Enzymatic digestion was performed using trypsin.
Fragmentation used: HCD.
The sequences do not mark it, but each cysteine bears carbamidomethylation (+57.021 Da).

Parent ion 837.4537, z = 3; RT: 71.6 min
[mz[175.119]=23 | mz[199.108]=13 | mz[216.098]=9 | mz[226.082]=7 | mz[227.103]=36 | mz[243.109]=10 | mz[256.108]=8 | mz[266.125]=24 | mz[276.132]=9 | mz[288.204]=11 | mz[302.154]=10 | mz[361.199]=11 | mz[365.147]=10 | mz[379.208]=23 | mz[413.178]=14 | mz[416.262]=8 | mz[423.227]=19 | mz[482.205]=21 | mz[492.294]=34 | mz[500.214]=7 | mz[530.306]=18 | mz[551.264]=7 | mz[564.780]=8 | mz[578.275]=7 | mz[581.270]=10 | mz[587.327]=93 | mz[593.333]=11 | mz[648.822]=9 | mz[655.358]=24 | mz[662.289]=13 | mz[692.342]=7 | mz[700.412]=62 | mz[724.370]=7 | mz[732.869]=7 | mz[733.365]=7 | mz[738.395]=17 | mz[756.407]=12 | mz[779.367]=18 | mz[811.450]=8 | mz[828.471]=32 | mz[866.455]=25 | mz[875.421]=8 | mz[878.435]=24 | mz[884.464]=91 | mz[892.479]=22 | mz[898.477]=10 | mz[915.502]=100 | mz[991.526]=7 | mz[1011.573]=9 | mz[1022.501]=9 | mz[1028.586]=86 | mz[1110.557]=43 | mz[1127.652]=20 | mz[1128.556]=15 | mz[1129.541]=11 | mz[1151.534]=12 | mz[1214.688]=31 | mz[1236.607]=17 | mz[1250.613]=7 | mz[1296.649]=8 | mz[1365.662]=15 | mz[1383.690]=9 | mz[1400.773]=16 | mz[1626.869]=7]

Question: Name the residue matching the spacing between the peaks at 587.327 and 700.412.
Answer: Difference 113.085, in line with leucine or isoleucine (L/I) (residue mass 113.084).

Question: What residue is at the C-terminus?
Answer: Arginine, written R.

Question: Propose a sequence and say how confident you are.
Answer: HQIIYTQPEWSVLSQIGNQLR
ID confidence: high
Other contenders: none

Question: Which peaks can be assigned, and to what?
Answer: 175.119: y1, 288.204: y2, 416.262: y3, 530.306: y4, 587.327: y5, 700.412: y6, 828.471: y7, 915.502: y8, 1028.586: y9, 1127.652: y10, 1214.688: y11, 1400.773: y12, 1626.869: y14, 266.125: b2, 379.208: b3, 492.294: b4, 655.358: b5, 756.407: b6, 884.464: b7, 1110.557: b9, 1296.649: b10, 648.822: b10++, 692.342: b11++, 811.450: y7-NH3, 898.477: y8-NH3, 361.199: b3-H2O, 738.395: b6-H2O, 866.455: b7-H2O, 1365.662: b11-H2O, 732.869: b12-H2O++, 733.365: b12-NH3++, 199.108: internal PE-CO, 216.098: internal SQ, 227.103: internal PE, 243.109: internal NQ, 500.214: internal PEWS

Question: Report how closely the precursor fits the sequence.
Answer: Error in ppm: +12.5 (calculated m/z 837.4432).